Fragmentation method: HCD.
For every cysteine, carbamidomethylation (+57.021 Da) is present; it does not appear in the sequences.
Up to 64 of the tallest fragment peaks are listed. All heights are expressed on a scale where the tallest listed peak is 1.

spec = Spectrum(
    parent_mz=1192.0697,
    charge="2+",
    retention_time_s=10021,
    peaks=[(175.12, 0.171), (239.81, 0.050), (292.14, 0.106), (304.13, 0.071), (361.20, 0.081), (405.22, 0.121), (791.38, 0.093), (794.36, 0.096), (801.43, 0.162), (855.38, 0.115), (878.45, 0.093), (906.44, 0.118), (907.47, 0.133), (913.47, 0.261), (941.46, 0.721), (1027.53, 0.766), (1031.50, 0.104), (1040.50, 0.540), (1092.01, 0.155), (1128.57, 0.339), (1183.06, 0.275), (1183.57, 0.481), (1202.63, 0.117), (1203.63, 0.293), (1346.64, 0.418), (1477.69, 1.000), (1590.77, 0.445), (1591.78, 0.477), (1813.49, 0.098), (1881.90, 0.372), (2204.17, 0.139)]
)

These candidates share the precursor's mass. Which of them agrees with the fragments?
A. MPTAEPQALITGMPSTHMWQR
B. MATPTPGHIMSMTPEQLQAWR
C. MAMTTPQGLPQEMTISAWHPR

Candidate B, MATPTPGHIMSMTPEQLQAWR.

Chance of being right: 0.99
Interpreted peaks: 175.12 y1; 292.14 PGH internal; 304.13 b3; 361.20 y2; 405.22 PGHI internal; 801.43 y6; 878.45 a9; 906.44 b9; 941.46 y16++; 1027.53 y8; 1031.50 y18-H2O++; 1040.50 y18++; 1128.57 y9; 1183.06 prec-H2O++; 1183.57 prec-H2O++ M+1; 1346.64 y11; 1477.69 y12; 1590.77 y13; 1591.78 y13 M+1; 1881.90 y16